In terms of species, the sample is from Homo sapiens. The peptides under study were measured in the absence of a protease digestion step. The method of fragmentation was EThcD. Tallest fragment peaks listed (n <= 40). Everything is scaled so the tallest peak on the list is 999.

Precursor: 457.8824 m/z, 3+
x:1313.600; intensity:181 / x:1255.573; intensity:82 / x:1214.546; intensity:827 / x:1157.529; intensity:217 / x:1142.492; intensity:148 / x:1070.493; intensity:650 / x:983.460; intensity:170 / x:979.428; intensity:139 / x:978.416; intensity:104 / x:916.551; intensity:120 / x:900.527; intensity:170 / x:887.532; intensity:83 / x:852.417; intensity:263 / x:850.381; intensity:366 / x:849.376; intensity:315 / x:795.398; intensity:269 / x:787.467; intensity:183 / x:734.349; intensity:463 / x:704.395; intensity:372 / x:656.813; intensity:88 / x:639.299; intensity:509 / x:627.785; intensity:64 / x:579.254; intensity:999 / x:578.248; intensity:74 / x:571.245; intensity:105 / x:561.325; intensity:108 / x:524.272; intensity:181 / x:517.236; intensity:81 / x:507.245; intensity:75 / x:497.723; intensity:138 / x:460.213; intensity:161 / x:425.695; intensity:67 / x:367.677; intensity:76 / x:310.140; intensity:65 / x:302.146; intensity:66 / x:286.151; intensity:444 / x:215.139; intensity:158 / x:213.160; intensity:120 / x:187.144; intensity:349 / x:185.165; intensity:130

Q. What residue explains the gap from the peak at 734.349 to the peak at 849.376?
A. The residue matching the gap of 115.027 is aspartate (D), residue mass 115.027.

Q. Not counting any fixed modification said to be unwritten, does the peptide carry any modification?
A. No modifications to list.

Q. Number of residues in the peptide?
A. Peptide length = 12 residues.

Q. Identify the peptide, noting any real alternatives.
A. TIYEDRGMSSGR
Assignment confidence: confident

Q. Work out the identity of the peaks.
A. {"a2": 187.144, "b2": 215.139, "y3-NH3": 302.146, "z7^2": 367.677, "y9^2": 497.723, "b4": 507.245, "c4": 524.272, "z10^2": 571.245, "z6": 578.248, "y10^2": 579.254, "z11^2": 627.785, "c5": 639.299, "z7": 734.349, "c6": 795.398, "z8": 849.376, "z8+H": 850.381, "c7": 852.417, "z9": 978.416, "z9+H": 979.428, "c8": 983.460, "c9": 1070.493, "z10+H": 1142.492, "c10": 1157.529, "c11": 1214.546, "z11+H": 1255.573}